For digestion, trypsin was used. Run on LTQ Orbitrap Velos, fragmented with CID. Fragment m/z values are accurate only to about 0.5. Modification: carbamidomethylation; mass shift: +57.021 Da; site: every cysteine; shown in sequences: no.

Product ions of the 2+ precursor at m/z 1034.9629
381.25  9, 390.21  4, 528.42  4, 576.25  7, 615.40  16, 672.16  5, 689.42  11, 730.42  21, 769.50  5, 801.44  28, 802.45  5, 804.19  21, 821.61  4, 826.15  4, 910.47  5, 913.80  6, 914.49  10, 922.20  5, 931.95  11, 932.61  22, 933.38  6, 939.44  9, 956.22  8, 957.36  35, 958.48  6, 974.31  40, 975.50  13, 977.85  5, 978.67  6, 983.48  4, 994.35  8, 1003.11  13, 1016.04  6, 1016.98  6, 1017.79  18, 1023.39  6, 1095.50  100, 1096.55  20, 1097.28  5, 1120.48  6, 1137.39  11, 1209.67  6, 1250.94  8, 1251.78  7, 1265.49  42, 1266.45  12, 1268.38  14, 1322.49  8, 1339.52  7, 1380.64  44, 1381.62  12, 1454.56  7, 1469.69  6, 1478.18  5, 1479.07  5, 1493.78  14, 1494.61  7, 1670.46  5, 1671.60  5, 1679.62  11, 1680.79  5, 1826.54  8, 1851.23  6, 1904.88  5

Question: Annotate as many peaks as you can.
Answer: 381.25 = y3+ +YAK, 528.42 = y4+ +F, 615.40 = y5+ +S, 730.42 = y6+ +D, 801.44 = y7+ +A, 932.61 = y8+ +M, 1095.50 = y9+ +Y, 1265.49 = y11+ +GI, 1380.64 = y12+ +D, 1493.78 = y13+ +L, 1679.62 = y14+ +W, 390.21 = b3+ +NQM(ox), 576.25 = b4+ +W, 689.42 = b5+ +L, 804.19 = b6+ +D, 974.31 = b8+ +GI, 1137.39 = b9+ +Y, 1268.38 = b10+ +M, 1339.52 = b11+ +A, 1454.56 = b12+ +D, 672.16 = b5-NH3+, 957.36 = b8-NH3+, 1120.48 = b9-NH3+, 1322.49 = b11-NH3+, 1671.60 = b14-NH3+, 1904.88 = b16-H2O+, 802.45 = y7+ 13C, 958.48 = b8-NH3+ 13C, 975.50 = b8+ 13C, 1096.55 = y9+ 13C, 1266.45 = y11+ 13C, 1381.62 = y12+ 13C, 1494.61 = y13+ 13C, 1680.79 = y14+ 13C

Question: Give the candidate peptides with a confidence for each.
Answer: NQM(ox)WLDGIYMADSFYAK
P(correct): 0.99